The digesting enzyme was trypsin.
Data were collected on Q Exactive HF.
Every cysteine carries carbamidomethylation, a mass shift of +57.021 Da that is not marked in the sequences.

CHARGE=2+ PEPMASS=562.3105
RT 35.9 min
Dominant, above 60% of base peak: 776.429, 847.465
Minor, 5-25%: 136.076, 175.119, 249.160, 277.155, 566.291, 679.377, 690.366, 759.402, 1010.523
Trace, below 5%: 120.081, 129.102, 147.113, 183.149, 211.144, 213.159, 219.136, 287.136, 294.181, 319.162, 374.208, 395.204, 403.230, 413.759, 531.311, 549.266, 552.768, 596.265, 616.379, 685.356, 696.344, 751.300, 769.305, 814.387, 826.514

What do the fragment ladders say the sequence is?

The precursor's neutral mass is 1122.606 Da, given m/z 562.3105 and charge 2+.

With water plus a proton (19.018) as the starting point, the y ladder from the C-terminus reads:
y1 175.119: +156.101 = R
y3 403.230: +228.111 = a gap (could be D + L/I, or E + V, or M + P, in either order)
y4 566.291: +163.061 = Y
y5 679.377: +113.086 = L/I
y6 776.429: +97.052 = P
y7 847.465: +71.036 = A
y8 1010.523: +163.058 = Y
MH+ exceeds the last y ion by 113.09, corresponding to L/I

Together the steps give LYAPLY[228.111]R, with each open stretch written as its mass. I and L are not distinguished.

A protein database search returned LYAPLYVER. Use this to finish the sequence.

228.111 Da is VE, whose residues add up to 228.111.
Its calculated mass is 1122.607 Da, and the precursor gives 1122.606.

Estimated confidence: confident
Labelled peaks:
136.076 → imm Y
175.119 → y(1)
183.149 → internal-PL-CO
211.144 → internal-PL
249.160 → a(2)
277.155 → b(2)
287.136 → y(2)-NH3
374.208 → internal-PLY
403.230 → y(3)
549.266 → y(4)-NH3
566.291 → y(4)
679.377 → y(5)
759.402 → y(6)-NH3
776.429 → y(6)
847.465 → y(7)
1010.523 → y(8)